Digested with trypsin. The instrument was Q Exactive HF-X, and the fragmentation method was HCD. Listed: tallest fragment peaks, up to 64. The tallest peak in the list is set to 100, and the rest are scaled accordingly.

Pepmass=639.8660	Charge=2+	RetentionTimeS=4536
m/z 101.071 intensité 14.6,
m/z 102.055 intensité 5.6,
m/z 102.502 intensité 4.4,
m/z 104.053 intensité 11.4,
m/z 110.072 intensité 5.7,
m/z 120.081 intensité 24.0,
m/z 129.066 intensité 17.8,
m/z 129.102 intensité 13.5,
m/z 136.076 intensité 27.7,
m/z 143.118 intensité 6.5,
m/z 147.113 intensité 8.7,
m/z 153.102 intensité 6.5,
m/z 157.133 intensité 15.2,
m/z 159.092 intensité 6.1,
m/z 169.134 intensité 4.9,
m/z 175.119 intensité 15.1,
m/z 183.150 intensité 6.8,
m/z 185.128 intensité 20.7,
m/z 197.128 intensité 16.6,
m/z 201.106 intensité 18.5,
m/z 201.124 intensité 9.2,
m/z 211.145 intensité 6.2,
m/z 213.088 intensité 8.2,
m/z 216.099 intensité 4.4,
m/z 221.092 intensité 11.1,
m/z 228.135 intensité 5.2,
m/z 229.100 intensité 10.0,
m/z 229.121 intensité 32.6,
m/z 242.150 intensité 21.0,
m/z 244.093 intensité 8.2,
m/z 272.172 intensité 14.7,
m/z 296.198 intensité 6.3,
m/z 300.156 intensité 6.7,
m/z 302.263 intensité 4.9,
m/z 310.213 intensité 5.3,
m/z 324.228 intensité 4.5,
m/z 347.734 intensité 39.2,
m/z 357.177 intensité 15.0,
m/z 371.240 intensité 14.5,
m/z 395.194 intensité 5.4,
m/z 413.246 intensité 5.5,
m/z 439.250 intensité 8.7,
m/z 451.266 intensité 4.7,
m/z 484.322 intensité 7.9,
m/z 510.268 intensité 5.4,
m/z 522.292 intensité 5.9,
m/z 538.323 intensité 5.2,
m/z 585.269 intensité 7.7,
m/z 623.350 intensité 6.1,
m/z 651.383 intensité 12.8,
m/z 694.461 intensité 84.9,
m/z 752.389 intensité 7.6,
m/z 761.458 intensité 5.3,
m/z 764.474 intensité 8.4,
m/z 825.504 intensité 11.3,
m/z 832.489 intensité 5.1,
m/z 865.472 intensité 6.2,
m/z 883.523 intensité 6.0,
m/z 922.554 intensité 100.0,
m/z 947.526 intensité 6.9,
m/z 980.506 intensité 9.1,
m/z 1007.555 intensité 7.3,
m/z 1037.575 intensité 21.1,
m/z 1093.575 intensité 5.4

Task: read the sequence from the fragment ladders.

Given a precursor m/z of 639.8660 and a charge of 2+, the neutral mass equals 1277.717 Da.

y series, C-terminal residue first, counted from water plus a proton (19.018):
y1 175.119: +156.101 = R
y2 272.172: +97.053 = P
y3 371.240: +99.068 = V
y4 484.322: +113.082 = L/I
y6 694.461: +210.139 = tentatively L/I + P, order unknown
y7 825.504: +131.043 = M
y8 922.554: +97.050 = P
y9 1037.575: +115.021 = D
Taking the last y ion from MH+ leaves 241.15 = tentatively L/I + Q, order unknown

Take a proton (1.007) as the start and read the b series from the N-terminus:
b ion 129.066: +128.059 = tentatively Q, or A + G, order unknown
b ion 242.150: +113.084 = L/I
b ion 357.177: +115.027 = D
b ion 585.269: +228.092 = tentatively D + L/I, or E + V, or M + P, or N + N, order unknown
b ion 1007.555: +422.286 = unidentified residues
Remainder from the last b ion to MH+ minus water: 253.16 = tentatively P + R, order unknown

Reading, N- to C-terminus: {128.059}LDPM{210.139}LVPR (unresolved stretches are given as masses). Each L may be isoleucine.

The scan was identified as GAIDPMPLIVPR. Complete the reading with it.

128.059 Da is GA, whose residues add up to 128.059.
210.139 Da is PL, whose residues add up to 210.137.
Total: 1277.717 Da calculated, 1277.717 Da from the precursor.

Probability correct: 0.99
Marked peaks:
mz,ion
101.071,a2
104.053,M immonium
129.066,b2
169.134,VP-CO internal
175.119,y1
183.150,PL-CO internal
197.128,VP internal
201.106,PM-CO internal
211.145,PL internal
213.088,DP internal
229.100,PM internal
242.150,b3
272.172,y2
300.156,AID internal
310.213,IVP internal
324.228,PLI internal
347.734,y6²⁺
357.177,b4
371.240,y3
484.322,y4
585.269,b6
694.461,y6
825.504,y7
922.554,y8
1007.555,b10
1037.575,y9
Another precursor seems to contribute: LALDLEIATYR [z=2] - b2 185.128, y4 510.268, y5 623.350, y6 752.389, y7 865.472, y8 980.506